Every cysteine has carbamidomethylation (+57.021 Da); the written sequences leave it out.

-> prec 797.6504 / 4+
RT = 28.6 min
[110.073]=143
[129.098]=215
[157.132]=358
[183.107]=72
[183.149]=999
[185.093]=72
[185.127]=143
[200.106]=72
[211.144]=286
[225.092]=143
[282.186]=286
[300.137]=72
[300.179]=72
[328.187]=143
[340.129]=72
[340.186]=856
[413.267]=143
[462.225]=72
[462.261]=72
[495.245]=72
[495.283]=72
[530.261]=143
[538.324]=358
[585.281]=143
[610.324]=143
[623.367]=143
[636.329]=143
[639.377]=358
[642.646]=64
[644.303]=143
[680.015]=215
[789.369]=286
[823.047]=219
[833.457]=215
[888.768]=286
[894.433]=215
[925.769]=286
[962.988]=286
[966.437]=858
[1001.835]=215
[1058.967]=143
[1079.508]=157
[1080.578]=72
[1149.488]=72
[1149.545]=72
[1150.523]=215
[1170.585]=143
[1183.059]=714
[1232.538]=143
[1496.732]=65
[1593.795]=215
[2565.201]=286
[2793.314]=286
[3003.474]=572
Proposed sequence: AIPIEVVTPDQHGGELDISHIPEDYDLSK (90%)
PTMs: none; Intensity explained: 48%; Cleavages seen: 9 of 28; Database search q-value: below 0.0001; Neutral mass: 3186.572 Da; Order not shown by the fragments: A1-I2, V7-T8, P9-H20, P22-Y25, D26-K29
Fragment matches: 110.073 imm H, 157.132 a(2), 185.127 b(2), 282.186 b(3), 328.187 int(EVV), 340.186 int(PIE), 462.261 y(4), 538.324 int(PIEVV), 623.367 b(6), 888.768 y(24) 3+, 966.437 y(8), 1001.835 y(27) 3+, 1079.508 y(9), 1183.059 y(21) 2+, 2565.201 y(23), 2793.314 y(25), 3003.474 y(27)

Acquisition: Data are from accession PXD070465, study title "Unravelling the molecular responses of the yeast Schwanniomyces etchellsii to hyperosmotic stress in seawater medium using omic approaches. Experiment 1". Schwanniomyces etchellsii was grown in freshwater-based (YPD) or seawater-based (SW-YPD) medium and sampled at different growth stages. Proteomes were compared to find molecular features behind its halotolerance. Recorded for this sample: organism: Schwanniomyces etchellsii; strain: CECT 11406; material: yeast cells. The peptides result from digestion with trypsin. MS used: TripleTOF 6600+.